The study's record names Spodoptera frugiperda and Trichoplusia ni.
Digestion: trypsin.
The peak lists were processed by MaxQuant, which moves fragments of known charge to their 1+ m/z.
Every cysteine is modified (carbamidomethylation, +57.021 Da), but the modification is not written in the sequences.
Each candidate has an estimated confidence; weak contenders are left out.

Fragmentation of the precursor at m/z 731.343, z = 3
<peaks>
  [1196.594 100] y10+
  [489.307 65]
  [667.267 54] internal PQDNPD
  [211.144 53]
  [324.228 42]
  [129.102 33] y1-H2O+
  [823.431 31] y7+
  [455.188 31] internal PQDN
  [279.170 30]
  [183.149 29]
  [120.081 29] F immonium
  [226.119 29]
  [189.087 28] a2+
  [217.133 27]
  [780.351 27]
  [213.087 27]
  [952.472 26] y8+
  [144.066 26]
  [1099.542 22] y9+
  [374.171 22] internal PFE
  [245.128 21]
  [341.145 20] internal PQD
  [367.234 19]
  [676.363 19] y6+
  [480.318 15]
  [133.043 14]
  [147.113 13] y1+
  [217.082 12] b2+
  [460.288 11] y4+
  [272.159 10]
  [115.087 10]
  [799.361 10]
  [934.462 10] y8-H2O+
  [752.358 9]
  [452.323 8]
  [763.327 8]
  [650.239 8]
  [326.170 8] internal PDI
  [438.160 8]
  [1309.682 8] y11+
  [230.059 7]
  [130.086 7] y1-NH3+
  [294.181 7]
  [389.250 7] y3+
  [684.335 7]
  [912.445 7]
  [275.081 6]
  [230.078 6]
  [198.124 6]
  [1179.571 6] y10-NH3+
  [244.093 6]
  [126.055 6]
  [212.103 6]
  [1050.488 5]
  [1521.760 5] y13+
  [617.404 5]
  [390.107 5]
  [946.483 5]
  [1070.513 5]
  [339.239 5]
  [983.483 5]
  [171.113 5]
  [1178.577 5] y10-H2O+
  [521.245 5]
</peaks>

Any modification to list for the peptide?
No modifications to list.

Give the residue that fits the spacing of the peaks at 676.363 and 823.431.
The separation is 147.068, consistent with phenylalanine (F) at residue mass 147.068.

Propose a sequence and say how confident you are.
DTPQDNPDIPFEFSEANKK (confident)

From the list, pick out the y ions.
y1, y3, y4, y6, y7, y8, y9, y10, y11 and y13.

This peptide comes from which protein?
NADH dehydrogenase [ubiquinone] flavoprotein 2, mitochondrial (LOC118272875, A0A2H1VT59, Spodoptera frugiperda), residues 36 to 54.